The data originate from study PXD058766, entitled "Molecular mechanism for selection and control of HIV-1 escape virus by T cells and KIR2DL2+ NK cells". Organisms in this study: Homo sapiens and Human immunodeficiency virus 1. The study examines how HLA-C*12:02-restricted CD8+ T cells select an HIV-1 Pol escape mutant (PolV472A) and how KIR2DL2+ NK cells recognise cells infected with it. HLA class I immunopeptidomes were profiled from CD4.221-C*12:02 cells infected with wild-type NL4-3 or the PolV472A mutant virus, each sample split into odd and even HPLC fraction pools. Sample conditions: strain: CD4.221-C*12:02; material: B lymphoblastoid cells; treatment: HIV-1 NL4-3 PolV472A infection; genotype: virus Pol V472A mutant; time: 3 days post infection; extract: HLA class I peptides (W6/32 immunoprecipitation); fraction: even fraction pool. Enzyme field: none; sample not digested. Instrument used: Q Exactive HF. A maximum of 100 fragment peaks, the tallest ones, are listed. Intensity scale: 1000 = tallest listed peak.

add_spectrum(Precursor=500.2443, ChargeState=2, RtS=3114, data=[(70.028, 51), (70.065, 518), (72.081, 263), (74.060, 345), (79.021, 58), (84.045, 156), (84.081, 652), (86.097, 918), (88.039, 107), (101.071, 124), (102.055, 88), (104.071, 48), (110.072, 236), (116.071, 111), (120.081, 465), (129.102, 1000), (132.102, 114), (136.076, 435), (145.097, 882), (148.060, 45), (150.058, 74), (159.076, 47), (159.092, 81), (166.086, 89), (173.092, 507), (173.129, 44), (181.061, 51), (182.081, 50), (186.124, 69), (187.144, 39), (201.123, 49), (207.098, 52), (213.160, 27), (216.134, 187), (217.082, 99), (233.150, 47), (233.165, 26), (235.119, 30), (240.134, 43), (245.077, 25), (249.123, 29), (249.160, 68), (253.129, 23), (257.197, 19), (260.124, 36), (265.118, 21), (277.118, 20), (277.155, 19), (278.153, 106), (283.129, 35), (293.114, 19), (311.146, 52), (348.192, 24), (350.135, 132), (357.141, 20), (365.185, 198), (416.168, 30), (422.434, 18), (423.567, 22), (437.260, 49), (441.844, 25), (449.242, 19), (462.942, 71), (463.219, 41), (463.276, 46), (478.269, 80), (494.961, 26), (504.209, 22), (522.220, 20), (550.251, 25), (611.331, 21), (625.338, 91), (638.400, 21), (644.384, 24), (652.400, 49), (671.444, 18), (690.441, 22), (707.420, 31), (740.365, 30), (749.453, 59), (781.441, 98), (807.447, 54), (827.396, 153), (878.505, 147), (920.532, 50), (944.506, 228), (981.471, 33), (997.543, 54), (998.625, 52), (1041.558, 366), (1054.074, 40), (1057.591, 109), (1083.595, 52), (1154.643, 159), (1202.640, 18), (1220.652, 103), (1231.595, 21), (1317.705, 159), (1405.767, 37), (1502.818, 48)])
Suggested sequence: TASDFISKM
Confidence in the match: secure, 99%
Alternatives: none
Modified residues: none
Formula: C43H70N10O15S
Calculated mass: 998.4743 Da
Explained intensity: 41%
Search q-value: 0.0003
Source protein: Gelsolin (GSN, Q3SX14)
Identified fragments: 150.06 y1, 278.15 y2, 365.19 y3, 478.27 y4, 625.34 y5, 740.37 y6, 827.40 y7, 173.09 b2, 260.12 b3, 522.22 b5, 357.14 b4-H2O, 504.21 b5-H2O, 74.06 a1, 145.10 a2, 348.19 internal FIS, 350.14 internal SDF, 463.22 internal SDFI, 84.08 imm K-NH3, 86.10 imm L/I, 88.04 imm D, 120.08 imm F